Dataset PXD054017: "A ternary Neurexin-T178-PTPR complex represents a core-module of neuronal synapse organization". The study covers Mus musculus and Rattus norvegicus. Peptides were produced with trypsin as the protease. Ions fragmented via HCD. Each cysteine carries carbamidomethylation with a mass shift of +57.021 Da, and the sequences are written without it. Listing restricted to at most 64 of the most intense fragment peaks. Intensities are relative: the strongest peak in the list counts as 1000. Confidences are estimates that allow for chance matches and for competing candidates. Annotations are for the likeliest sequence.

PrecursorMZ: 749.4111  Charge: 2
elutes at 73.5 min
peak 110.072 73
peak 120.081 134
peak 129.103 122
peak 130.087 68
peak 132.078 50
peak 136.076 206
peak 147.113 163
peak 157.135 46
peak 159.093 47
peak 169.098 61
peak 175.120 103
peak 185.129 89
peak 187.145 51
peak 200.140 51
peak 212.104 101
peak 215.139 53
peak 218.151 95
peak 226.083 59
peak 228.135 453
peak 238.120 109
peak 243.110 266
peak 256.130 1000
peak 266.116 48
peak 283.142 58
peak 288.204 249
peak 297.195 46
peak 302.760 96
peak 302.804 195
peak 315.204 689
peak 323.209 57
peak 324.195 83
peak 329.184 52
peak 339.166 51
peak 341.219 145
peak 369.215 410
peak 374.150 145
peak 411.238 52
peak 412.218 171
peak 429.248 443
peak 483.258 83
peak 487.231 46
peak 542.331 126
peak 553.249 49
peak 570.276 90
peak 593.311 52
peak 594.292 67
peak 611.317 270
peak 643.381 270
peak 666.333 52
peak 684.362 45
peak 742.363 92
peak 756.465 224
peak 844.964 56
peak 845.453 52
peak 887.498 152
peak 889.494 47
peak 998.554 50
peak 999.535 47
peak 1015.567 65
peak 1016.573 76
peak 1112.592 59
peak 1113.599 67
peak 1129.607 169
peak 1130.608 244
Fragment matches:
y1	147.113
y2	218.151
y3	315.204
y4	429.248
y5	542.331
y6	643.381
y7	756.465
y8	887.498
y9	1015.567
y10	1129.607
b2	256.130
b3	369.215
b4	483.258
b5	611.317
b6	742.363
y1-H2O	129.103
y1-NH3	130.087
y2-H2O	200.140
y3-H2O	297.195
y4-H2O	411.238
y4-NH3	412.218
y10-NH3	1112.592
b2-H2O	238.120
b5-H2O	593.311
b5-NH3	594.292
a2	228.135
a3	341.219
int(PA)	169.098
int(LT-CO)	187.145
int(NP)	212.104
int(LT)	215.139
int(NQ)	243.110
int(NPA)	283.142
int(TIN)	329.184
int(NQM)	374.150
y9 13C	1016.573
y10-NH3 13C	1113.599
Proposed sequence: (+27.99)-NLINQMLTINPAK
Conf.: fairly high, 90%
Close rivals: n/a
Modified residues: formylation on the N-terminus
Molecular formula: C65H112N18O20S
Calculated mass: 1496.8021 Da
Error: +3.7 ppm
Cleavages seen: 11 of 12
Observed mass: 1496.808 Da
Residues whose order the peaks leave open: N1-L2